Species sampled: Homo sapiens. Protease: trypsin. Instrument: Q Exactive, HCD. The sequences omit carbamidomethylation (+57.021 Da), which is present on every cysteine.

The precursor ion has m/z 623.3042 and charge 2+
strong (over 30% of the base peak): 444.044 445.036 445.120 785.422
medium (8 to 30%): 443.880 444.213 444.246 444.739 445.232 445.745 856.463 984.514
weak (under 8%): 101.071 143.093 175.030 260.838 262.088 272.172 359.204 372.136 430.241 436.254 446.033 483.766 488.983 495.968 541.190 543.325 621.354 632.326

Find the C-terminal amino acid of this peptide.
R (arginine).

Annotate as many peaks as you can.
imm. Q = 101.07, b2 = 262.09, y2 = 272.17, y3 = 359.20, b3-H2O = 372.14, y4 = 430.24, y5 = 543.33, y8 = 785.42, y9 = 856.46, y10 = 984.51

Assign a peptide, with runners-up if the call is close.
CTQAGGQLASPR
Reliability: 99%

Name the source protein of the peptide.
Pulmonary surfactant-associated protein D (SFTPD, P35247), residues 281 to 292.

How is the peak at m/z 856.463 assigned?
Peak at m/z 856.463, assigned y9: the last 9 residues (AGGQLASPR), charge 1+.

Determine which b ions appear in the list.
b2.

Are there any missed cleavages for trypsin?
No missed sites.